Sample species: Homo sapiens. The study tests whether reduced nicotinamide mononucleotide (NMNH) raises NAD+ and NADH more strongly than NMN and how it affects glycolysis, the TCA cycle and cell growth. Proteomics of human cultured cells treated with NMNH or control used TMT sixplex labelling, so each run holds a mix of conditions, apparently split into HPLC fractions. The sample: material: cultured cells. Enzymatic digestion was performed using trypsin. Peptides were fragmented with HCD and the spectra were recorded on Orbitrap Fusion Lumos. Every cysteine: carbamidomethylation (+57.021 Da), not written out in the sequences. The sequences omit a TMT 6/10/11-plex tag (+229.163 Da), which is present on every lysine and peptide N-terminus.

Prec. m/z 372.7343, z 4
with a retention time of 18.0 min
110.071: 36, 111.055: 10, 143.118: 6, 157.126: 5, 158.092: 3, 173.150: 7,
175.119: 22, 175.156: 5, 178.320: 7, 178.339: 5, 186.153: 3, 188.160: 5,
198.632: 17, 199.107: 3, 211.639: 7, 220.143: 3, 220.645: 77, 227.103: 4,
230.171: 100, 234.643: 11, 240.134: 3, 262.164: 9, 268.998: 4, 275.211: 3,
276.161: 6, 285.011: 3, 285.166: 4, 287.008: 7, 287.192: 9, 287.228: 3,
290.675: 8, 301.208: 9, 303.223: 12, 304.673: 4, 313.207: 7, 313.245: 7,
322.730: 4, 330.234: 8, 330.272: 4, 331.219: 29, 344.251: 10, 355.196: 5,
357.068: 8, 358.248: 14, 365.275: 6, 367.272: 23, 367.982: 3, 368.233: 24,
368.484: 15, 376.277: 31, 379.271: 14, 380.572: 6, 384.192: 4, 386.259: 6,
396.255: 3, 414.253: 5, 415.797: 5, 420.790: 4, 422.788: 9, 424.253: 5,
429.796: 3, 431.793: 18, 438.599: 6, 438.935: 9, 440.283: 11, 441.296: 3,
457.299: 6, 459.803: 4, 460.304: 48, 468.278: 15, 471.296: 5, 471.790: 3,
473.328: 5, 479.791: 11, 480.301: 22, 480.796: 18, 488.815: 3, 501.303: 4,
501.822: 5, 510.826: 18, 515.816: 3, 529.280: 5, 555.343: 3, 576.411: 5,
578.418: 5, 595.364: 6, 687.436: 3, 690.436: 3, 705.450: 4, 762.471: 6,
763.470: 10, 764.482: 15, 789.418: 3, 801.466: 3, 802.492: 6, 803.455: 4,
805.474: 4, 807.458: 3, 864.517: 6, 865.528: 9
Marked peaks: 110.07 [H immonium]; 230.17 [intact tag]; 234.64 [b2++]; 276.16 [b3-H2O++]; 285.17 [b3++]; 303.22 [a1]; 304.67 [b4-H2O++]; 331.22 [b1]; 367.27 [y2++]; 368.23 [p-H2O++++]; 368.48 [p-H2O++++ isotope]; 376.28 [y1]; 422.79 [y3-H2O++]; 431.79 [y3++]; 440.28 [a2]; 460.30 [y4++]; 468.28 [b2]; 501.82 [y5-H2O++]; 510.83 [y5++]
Rank 1: THTGEKK
Confidence: 99%
Molecular formula: C57[13C]12H117N14[15N]3O18 | Share of listed intensity explained: 42% | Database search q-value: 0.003 | Precursor neutral mass: 1486.908 Da | Order not fixed by the main ion series: none